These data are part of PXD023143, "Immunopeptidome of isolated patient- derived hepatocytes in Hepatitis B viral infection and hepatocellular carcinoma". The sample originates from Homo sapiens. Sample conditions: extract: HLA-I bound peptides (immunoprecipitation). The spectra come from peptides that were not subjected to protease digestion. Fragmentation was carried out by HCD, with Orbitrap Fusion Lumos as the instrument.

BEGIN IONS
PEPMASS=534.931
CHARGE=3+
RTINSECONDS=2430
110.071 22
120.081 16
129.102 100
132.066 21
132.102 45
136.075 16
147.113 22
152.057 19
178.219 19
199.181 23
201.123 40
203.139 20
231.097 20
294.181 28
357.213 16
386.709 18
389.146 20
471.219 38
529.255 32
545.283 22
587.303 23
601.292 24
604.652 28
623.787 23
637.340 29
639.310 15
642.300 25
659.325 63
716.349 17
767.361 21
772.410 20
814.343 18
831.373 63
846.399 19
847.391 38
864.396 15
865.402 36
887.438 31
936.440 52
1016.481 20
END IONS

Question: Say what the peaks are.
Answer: y1 +K 147.113; y2 +F 294.181; y4 +NH 545.283; y5 +N 659.325; y6 +L 772.410; y6 2+ 386.709; y7 +D 887.438; y8 +E 1016.481; y10 2+ +TE 623.787; b3 +KEV 357.213; b5 +TE 587.303; b6 +E 716.349; b7 +D 831.373; y1-H2O 129.102; y5-NH3 642.300; b7-NH3 814.343; prec-NH3 3+ 529.255; int(VT) 201.123; int(TE) 231.097; imm H 110.071; imm F 120.081

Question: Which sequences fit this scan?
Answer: {"KEVTEEDLNNHFK": 0.99}

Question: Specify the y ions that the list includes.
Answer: y1, y2, y4, y5, y6, y7, y8 and y10.

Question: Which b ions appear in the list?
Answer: b3, b5, b6 and b7.

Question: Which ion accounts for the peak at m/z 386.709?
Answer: At m/z 386.709: y6 2+, corresponding to the last 6 residues (LNNHFK), charge 2+.

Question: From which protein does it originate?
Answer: 3-hydroxyisobutyryl-CoA hydrolase, mitochondrial (HIBCH, Q6NVY1), residues 365 to 377.